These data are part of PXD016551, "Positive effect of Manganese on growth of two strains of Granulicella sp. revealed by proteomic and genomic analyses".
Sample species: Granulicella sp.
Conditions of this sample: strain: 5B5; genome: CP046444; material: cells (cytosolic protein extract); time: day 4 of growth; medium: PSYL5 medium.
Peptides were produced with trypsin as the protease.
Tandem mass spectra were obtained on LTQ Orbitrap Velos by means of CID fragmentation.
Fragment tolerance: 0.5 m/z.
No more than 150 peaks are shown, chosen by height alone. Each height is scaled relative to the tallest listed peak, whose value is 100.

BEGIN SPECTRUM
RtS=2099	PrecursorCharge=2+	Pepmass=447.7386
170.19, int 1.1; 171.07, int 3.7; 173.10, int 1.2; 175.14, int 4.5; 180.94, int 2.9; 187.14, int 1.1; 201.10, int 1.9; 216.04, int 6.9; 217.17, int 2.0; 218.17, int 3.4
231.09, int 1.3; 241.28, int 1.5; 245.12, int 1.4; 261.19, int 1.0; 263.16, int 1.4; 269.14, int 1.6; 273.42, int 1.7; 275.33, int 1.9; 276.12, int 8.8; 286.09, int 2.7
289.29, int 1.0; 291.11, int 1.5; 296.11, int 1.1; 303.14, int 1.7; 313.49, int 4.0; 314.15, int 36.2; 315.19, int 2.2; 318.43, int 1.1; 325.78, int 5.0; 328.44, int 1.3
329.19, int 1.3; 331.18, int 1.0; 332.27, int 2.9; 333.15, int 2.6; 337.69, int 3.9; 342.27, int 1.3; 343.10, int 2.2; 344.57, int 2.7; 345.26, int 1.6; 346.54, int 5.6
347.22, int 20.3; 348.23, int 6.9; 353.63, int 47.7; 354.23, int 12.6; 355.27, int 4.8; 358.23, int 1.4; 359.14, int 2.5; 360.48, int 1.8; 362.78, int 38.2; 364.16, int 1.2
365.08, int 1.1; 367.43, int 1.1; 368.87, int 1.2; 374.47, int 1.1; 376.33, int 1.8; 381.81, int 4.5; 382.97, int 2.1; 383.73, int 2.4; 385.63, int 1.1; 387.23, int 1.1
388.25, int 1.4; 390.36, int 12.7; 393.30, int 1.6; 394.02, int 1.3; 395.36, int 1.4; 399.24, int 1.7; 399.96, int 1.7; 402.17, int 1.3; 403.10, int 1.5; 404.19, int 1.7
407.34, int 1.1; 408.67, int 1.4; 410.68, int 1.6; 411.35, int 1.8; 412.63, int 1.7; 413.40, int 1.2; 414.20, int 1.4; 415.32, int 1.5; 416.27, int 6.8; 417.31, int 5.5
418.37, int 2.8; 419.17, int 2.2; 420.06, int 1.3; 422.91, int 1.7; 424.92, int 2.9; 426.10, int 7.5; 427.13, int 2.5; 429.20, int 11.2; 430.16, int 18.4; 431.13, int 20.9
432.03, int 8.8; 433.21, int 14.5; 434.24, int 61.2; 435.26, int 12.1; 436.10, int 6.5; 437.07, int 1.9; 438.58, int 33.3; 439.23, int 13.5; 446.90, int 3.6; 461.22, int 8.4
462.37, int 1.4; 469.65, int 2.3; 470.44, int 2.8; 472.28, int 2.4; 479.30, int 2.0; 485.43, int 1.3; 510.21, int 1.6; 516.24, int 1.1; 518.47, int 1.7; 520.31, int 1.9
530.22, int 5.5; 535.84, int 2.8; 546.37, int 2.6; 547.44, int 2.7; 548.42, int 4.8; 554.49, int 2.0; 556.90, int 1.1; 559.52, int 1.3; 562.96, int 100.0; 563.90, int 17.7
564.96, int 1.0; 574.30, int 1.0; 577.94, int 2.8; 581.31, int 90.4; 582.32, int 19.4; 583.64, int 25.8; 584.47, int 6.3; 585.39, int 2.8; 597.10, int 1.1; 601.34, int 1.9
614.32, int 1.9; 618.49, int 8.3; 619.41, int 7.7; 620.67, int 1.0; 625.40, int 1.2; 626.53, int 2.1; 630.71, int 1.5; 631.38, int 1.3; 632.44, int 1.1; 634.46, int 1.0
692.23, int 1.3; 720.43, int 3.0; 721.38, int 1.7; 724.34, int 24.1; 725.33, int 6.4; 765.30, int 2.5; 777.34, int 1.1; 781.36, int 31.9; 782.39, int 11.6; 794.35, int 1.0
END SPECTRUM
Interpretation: LGE(+14.02)FSATR - 90%
Formula: C39H63N11O13 | Calculated monoisotopic mass: 893.4607 Da | Matched intensity: 45% | Backbone bonds with an ion: 7 of 7 | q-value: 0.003 | Stretches of unproven order: none
Identified fragments: 171.07: b2 | 175.14: y1 | 276.12: y2 | 286.09: a3 | 314.15: b3 | 347.22: y3 | 362.78: y6 2+ | 416.27: y4-H2O | 433.21: a4 | 434.24: y4 | 435.26: y4 13C | 438.58: prec-H2O 2+ | 461.22: b4 | 462.37: b4 13C | 530.22: b5-H2O | 581.31: y5 | 582.32: y5 13C | 720.43: b7 | 721.38: b7 13C | 724.34: y6 | 725.33: y6 13C | 781.36: y7 | 782.39: y7 13C